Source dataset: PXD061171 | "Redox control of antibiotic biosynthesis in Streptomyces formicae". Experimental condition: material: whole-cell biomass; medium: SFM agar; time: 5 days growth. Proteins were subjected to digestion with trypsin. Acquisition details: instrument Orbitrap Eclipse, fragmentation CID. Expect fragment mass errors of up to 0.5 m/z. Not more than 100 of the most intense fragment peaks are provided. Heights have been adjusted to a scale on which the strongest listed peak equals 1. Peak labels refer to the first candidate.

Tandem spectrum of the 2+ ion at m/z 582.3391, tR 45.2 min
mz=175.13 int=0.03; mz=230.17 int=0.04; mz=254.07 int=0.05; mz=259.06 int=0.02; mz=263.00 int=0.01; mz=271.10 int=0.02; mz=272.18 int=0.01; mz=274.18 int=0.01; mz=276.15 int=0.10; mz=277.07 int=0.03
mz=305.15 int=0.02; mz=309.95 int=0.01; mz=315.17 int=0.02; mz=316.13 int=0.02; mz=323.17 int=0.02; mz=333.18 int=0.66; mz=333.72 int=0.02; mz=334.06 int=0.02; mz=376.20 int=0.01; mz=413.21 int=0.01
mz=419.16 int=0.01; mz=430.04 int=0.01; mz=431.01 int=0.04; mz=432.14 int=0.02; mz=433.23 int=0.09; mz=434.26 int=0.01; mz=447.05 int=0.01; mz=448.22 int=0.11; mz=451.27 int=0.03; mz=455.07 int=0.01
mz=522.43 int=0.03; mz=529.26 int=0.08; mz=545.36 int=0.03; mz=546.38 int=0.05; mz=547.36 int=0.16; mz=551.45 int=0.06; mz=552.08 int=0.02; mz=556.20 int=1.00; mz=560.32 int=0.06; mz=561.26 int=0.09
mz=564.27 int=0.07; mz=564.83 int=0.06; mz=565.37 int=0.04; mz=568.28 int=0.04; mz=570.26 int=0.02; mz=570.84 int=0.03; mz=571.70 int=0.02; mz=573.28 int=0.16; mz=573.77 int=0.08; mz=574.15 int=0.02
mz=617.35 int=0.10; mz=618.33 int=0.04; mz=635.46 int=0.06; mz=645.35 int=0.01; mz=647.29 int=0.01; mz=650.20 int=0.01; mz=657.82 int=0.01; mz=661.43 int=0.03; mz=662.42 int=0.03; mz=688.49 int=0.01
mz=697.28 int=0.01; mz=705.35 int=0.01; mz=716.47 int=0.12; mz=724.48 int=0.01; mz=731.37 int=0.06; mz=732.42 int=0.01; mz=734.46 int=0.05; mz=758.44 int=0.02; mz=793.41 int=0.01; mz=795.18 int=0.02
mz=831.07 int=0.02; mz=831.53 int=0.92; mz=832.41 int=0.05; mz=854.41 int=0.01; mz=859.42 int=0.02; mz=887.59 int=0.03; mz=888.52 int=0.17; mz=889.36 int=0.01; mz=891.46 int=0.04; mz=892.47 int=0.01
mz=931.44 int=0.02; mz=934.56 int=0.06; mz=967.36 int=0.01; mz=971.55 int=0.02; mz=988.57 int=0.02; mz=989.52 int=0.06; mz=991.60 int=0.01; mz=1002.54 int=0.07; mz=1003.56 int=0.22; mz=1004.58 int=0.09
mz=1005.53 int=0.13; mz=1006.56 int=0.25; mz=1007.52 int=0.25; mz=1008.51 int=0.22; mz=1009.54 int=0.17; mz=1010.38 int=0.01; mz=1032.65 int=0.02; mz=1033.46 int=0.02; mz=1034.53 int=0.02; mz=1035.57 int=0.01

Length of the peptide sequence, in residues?
Residues: 8.

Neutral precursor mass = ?
Neutral mass: 1162.664 Da; formula: (m/z − 1.00728) × 2.

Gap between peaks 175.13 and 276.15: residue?
Peak-to-peak difference 101.02; matches threonine (T), residue mass 101.05.

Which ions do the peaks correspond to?
ion	m/z
y(1)+ +R	175.13
y(2)+ +T	276.15
y(3)+ +G	333.18
y(4)+ +D	448.22
y(5)+ +V	547.36
y(7)+ +IA	731.37
b(1)+ +[+304.2071]-Q	433.23
b(2)+ +I	546.38
b(3)+ +A	617.35
b(4)+ +V	716.47
b(5)+ +D	831.53
b(6)+ +G	888.52
b(7)+ +T	989.52
y(3)-NH3+	316.13
precursor-H2O++	573.28
b(1)+ isotope	434.26
y(7)+ isotope	732.42
b(5)+ isotope	832.41
b(6)+ isotope	889.36

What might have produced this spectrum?
1. [+304.2071]-QIAVDGTR	99%

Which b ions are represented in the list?
b1, b2, b3, b4, b5, b6 and b7.